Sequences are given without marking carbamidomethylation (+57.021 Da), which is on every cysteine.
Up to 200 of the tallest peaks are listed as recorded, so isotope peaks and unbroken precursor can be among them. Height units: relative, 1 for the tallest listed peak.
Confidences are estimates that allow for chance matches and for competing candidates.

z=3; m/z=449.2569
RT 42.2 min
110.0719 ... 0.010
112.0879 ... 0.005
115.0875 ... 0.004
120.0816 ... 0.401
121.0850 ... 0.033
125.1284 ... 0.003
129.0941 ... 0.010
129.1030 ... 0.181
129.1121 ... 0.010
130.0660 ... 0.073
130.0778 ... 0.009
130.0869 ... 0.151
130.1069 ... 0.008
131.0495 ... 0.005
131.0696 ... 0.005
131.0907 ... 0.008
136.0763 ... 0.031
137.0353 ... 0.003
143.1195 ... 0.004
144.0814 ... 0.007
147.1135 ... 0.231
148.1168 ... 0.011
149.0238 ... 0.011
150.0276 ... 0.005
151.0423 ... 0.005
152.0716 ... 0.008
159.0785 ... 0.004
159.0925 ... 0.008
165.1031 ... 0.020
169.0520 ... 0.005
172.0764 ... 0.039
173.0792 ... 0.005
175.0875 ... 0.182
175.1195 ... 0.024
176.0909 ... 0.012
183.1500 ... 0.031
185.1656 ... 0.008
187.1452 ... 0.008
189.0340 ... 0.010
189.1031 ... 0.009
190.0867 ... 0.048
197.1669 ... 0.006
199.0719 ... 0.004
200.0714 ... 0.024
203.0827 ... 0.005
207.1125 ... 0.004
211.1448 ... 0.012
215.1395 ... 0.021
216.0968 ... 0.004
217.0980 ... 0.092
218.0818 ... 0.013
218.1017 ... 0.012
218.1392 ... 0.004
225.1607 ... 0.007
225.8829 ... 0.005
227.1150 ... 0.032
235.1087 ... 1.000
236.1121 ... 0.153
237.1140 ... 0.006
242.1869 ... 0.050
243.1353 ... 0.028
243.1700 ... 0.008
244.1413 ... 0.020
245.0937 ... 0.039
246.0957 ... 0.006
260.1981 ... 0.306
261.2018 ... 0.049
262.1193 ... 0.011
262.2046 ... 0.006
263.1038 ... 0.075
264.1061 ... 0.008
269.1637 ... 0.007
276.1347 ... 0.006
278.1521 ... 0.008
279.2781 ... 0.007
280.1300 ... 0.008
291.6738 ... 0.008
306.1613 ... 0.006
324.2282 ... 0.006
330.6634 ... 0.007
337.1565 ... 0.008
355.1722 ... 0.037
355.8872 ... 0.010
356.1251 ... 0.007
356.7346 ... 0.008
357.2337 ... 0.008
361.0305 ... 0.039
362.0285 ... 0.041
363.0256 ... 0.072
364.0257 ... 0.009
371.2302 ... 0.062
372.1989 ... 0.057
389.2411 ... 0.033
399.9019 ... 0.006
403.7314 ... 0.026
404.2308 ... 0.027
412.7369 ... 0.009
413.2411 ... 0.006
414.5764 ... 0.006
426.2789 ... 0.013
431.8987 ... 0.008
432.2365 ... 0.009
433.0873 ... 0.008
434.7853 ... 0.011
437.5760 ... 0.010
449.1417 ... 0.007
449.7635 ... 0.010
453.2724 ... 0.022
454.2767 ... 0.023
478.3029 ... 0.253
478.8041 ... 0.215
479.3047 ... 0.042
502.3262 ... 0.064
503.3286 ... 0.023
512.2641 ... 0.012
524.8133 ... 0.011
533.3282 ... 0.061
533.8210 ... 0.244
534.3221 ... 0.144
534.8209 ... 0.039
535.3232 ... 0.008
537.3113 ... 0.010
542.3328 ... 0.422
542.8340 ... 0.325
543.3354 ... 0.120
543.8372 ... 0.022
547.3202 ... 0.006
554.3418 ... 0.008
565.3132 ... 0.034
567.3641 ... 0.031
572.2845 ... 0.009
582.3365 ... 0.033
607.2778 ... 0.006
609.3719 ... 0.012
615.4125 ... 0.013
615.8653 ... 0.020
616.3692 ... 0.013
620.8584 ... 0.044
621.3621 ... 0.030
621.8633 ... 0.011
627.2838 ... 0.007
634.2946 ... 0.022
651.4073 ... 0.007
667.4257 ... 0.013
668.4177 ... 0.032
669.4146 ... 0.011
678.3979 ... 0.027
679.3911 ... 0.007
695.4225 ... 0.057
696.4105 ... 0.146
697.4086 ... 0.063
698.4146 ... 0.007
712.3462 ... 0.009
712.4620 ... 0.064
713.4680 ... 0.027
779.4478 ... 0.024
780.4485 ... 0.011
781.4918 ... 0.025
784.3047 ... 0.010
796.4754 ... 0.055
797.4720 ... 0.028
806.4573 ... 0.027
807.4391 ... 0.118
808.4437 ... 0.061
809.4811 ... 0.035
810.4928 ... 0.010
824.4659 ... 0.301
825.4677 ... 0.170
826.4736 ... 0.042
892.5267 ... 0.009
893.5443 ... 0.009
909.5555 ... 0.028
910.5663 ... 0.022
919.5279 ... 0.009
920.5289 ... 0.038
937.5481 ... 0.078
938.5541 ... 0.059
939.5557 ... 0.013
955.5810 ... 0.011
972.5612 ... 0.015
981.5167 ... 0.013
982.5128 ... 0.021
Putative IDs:
  DFQSRPILELK - 0.99
Theoretical neutral mass: 1344.7402 Da | Precursor error: +6.5 ppm | Cleavages seen: 10 of 10 | Protein match: Engulfment and cell motility protein 1 (ELMO1, Q92556) | Position in protein: 527-537 | Observed mass: 1344.749 Da
Fragment ions:
147.1135	y1
260.1981	y2
389.2411	y3
502.3262	y4
615.4125	y5
712.4620	y6
356.7346	y6^2+
434.7853	y7^2+
478.3029	y8^2+
542.3328	y9^2+
615.8653	y10^2+
263.1038	b2
634.2946	b5
129.1030	y1-H2O
130.0869	y1-NH3
242.1869	y2-H2O
243.1700	y2-NH3
371.2302	y3-H2O
533.3282	y9-H2O^2+
533.8210	y9-NH3^2+
245.0937	b2-H2O
235.1087	a2
183.1500	int PI-CO
211.1448	int PI
215.1395	int LE-CO
216.0968	int QS
243.1353	int LE
244.1413	int SR
276.1347	int FQ
324.2282	int PIL
372.1989	int QSR
453.2724	int PILE
454.2767	int SRPI
112.0879	imm. R-NH3
120.0816	imm. F
121.0850	imm. F iso1
148.1168	y1 iso1
236.1121	a2 iso1
237.1140	a2 iso2
246.0957	b2-H2O iso1
261.2018	y2 iso1
262.2046	y2 iso2
264.1061	b2 iso1
478.8041	y8^2+ iso1
479.3047	y8^2+ iso2
503.3286	y4 iso1
534.3221	y9-NH3^2+ iso1
534.8209	y9-NH3^2+ iso2
535.3232	y9-NH3^2+ iso3
542.8340	y9^2+ iso1
543.3354	y9^2+ iso2
543.8372	y9^2+ iso3
616.3692	y10^2+ iso1
713.4680	y6 iso1

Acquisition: Sample source (organism): Homo sapiens. The fragmentation method was HCD.